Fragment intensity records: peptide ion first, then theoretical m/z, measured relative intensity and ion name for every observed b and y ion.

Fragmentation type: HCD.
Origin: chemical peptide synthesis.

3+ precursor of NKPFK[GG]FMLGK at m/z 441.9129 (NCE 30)
147.113, int 320 y1
204.134, int 999 y2
224.633, int 30 y4 2+
243.145, int 300 b2
298.167, int 70 y5 2+
317.218, int 839 y3
365.206, int 50 b5 2+
419.236, int 50 y6 2+
448.259, int 629 y4
487.266, int 310 b4
492.770, int 50 y7 2+
541.297, int 749 y8 2+
589.313, int 50 b9 2+
595.327, int 929 y5
605.344, int 340 y9 2+
729.404, int 40 b5
837.465, int 140 y6
876.473, int 40 b6
984.534, int 130 y7
1007.513, int 30 b7
1081.586, int 40 y8

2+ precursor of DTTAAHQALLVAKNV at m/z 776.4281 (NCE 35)
118.086, int 30 y1
217.082, int 130 b2
232.129, int 320 y2
318.130, int 80 b3
360.224, int 460 y3
363.164, int 20 b7 2+
389.167, int 120 b4
398.683, int 60 b8 2+
431.261, int 270 y4
455.225, int 90 b9 2+
460.204, int 130 b5
511.767, int 80 b10 2+
530.330, int 60 y5
546.830, int 20 y10 2+
561.301, int 10 b11 2+
597.263, int 390 b6
643.414, int 30 y6
660.867, int 20 b13 2+
717.889, int 80 b14 2+
725.321, int 529 b7
756.498, int 10 y7
796.358, int 829 b8
827.535, int 20 y8
909.442, int 999 b9
955.594, int 20 y9
1022.527, int 749 b10
1092.652, int 50 y10
1121.595, int 300 b11
1163.690, int 10 y11
1192.632, int 130 b12

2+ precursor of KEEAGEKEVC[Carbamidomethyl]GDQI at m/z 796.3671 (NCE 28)
132.102, int 10 y1
258.145, int 120 b2
260.160, int 310 y2
375.187, int 50 y3
387.187, int 180 b3
432.209, int 60 y4
458.225, int 160 b4
500.751, int 20 b9 2+
515.246, int 90 b5
580.766, int 120 b10 2+
592.240, int 360 y5
609.277, int 90 b11 2+
644.289, int 350 b6
666.790, int 939 b12 2+
667.798, int 20 y12 2+
691.308, int 110 y6
730.820, int 999 b13 2+
732.320, int 20 y13 2+
772.384, int 250 b7
820.351, int 40 y7
901.426, int 180 b8
948.445, int 140 y8
1000.495, int 490 b9
1077.488, int 30 y9
1134.510, int 150 y10
1160.525, int 180 b10
1205.547, int 140 y11
1217.547, int 70 b11
1332.574, int 260 b12
1334.589, int 120 y12
1463.632, int 50 y13

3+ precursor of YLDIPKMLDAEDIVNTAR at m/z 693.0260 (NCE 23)
175.119, int 30 y1
246.156, int 60 y2
277.155, int 310 b2
280.661, int 30 y5 2+
337.203, int 50 y6 2+
347.204, int 80 y3
392.182, int 310 b3
394.717, int 30 y7 2+
459.238, int 50 y8 2+
461.247, int 559 y4
494.757, int 20 y9 2+
505.266, int 230 b4
545.286, int 50 b9 2+
560.315, int 999 y5
580.805, int 60 b10 2+
602.318, int 20 b5
645.326, int 100 b11 2+
673.399, int 220 y6
702.839, int 619 b12 2+
759.381, int 180 b13 2+
786.906, int 519 y14 2+
788.426, int 420 y7
808.916, int 70 b14 2+
843.448, int 80 y15 2+
861.454, int 20 b7
865.937, int 20 b15 2+
900.962, int 669 y16 2+
916.461, int 80 b16 2+
917.469, int 130 y8
957.504, int 40 y17 2+
974.538, int 40 b8
988.506, int 40 y9
1089.565, int 60 b9
1103.533, int 20 y10
1160.602, int 70 b10
1289.645, int 40 b11
1404.672, int 210 b12

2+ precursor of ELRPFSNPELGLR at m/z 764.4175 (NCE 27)
175.119, int 110 y1
345.224, int 10 y3
399.235, int 200 b3
458.309, int 180 y4
535.767, int 20 b9 2+
565.304, int 60 y10 2+
620.820, int 20 b11 2+
643.356, int 30 b5
684.404, int 60 y6
699.896, int 999 y12 2+
730.388, int 10 b6
798.447, int 30 y7
844.431, int 40 b7
885.479, int 30 y8
941.484, int 20 b8
1070.526, int 160 b9
1129.600, int 280 y10
1183.611, int 30 b10
1240.632, int 30 b11
1353.716, int 60 b12

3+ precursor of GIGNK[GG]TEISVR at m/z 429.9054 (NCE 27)
171.113, int 240 b2
175.119, int 170 y1
181.113, int 10 y3 2+
228.134, int 20 b3
237.655, int 50 y4 2+
274.187, int 100 y2
342.177, int 20 b4
361.219, int 999 y3
473.769, int 240 y7 2+
474.303, int 929 y4
530.791, int 160 y8 2+
559.302, int 430 y9 2+
584.315, int 60 b5
603.346, int 709 y5
685.363, int 40 b6
704.394, int 649 y6
814.405, int 140 b7
946.532, int 60 y7

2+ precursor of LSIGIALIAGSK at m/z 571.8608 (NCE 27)
147.113, int 20 y1
201.123, int 270 b2
234.145, int 10 y2
291.166, int 60 y3
362.203, int 90 y4
371.229, int 150 b4
386.750, int 30 y8 2+
471.803, int 230 y10 2+
475.287, int 100 y5
484.313, int 50 b5
515.319, int 20 y11 2+
555.350, int 30 b6
588.372, int 170 y6
659.409, int 589 y7
668.434, int 20 b7
772.493, int 190 y8
829.514, int 999 y9
942.598, int 360 y10
1029.630, int 200 y11

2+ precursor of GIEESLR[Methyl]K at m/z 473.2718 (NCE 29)
147.113, int 30 y1
171.113, int 330 b2
259.176, int 10 y4 2+
300.155, int 60 b3
317.230, int 20 y2
323.698, int 10 y5 2+
388.219, int 310 y6 2+
429.198, int 20 b4
430.314, int 50 y3
444.761, int 70 y7 2+
517.346, int 270 y4
629.314, int 40 b6
646.388, int 430 y5
775.431, int 999 y6
799.431, int 30 b7

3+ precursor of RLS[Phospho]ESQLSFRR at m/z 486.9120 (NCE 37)
175.119, int 999 y1
270.192, int 360 b2
283.164, int 200 y4 2+
339.706, int 160 y5 2+
403.735, int 70 y6 2+
447.251, int 390 y7 2+
511.773, int 210 y8 2+
565.320, int 370 y4
678.405, int 140 y5

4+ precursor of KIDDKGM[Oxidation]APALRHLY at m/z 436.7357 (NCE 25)
182.081, int 545 y1
295.165, int 182 y2
357.213, int 182 b3
382.203, int 45 y10 3+
424.901, int 91 y11 3+
435.253, int 91 y7 2+
438.218, int 91 b8 2+
463.243, int 545 y12 3+
470.772, int 91 y8 2+
472.240, int 91 b4
483.926, int 863 b13 3+
501.586, int 726 y13 3+
521.621, int 545 b14 3+
539.280, int 999 y14 3+
572.800, int 136 y10 2+
725.385, int 182 b13 2+

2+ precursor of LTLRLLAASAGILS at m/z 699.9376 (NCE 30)
215.139, int 20 b2
219.134, int 310 y2
426.787, int 10 b8 2+
470.303, int 80 b9 2+
484.324, int 20 b4
505.821, int 30 b10 2+
534.332, int 280 b11 2+
547.309, int 10 y6
590.874, int 50 b12 2+
597.408, int 20 b5
618.346, int 20 y7
710.492, int 100 b6
781.529, int 110 b7
852.567, int 160 b8
939.599, int 100 b9
1010.636, int 130 b10
1067.657, int 999 b11
1180.741, int 529 b12

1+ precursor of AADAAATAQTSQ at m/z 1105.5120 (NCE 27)
147.076, int 79 y1
234.108, int 105 y2
258.108, int 105 b3
329.146, int 302 b4
335.156, int 276 y3
400.183, int 670 b5
463.215, int 697 y4
471.220, int 802 b6
534.252, int 539 y5
572.267, int 999 b7
635.299, int 579 y6
643.305, int 815 b8
706.337, int 421 y7
771.363, int 762 b9
777.374, int 158 y8
848.411, int 53 y9
872.411, int 749 b10
959.443, int 197 b11
963.438, int 39 y10

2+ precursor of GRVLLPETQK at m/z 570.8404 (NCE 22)
147.113, int 430 y1
214.130, int 70 b2
275.171, int 100 y2
358.203, int 50 y6 2+
376.219, int 609 y3
383.235, int 70 b7 2+
426.282, int 120 b4
433.758, int 90 b8 2+
497.788, int 80 b9 2+
539.366, int 999 b5
602.314, int 749 y5
715.398, int 80 y6
765.462, int 639 b7
828.483, int 70 y7
866.509, int 260 b8
927.551, int 80 y8
994.568, int 420 b9

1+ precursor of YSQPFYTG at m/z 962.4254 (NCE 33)
177.087, int 180 y2
251.103, int 110 b2
340.150, int 509 y3
379.161, int 200 b3
476.214, int 120 b4
487.219, int 70 y4
584.271, int 999 y5
623.282, int 80 b5